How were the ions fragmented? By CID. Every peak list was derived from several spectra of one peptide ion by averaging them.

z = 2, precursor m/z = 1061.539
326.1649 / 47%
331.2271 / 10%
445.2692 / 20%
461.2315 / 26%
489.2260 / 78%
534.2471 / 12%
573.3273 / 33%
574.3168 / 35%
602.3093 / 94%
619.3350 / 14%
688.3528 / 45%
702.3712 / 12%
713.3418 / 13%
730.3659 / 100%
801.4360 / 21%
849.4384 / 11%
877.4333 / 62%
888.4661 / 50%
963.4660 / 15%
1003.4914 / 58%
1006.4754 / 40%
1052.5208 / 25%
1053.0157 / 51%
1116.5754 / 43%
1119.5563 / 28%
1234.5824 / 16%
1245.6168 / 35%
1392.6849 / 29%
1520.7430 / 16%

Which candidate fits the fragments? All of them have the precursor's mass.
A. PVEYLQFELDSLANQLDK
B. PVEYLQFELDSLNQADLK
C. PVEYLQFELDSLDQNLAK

C: PVEYLQFELDSLDQNLAK. Number of matched b and y ions: 17 for A, 18 for B and 20 for C.

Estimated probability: 0.99
Annotated peaks: 326.1649 b3 | 331.2271 y3 | 445.2692 y4 | 461.2315 a4 | 489.2260 b4 | 534.2471 internal EYLQ | 573.3273 y5 | 574.3168 a5 | 602.3093 b5 | 688.3528 y6 | 702.3712 a6 | 713.3418 b6-17 | 730.3659 b6 | 801.4360 y7 | 849.4384 a7 | 877.4333 b7 | 888.4661 y8 | 963.4660 y16^2 | 1003.4914 y9 | 1006.4754 b8 | 1052.5208 p-18^2 | 1053.0157 p-17^2 | 1116.5754 y10 | 1119.5563 b9 | 1234.5824 b10 | 1245.6168 y11 | 1392.6849 y12 | 1520.7430 y13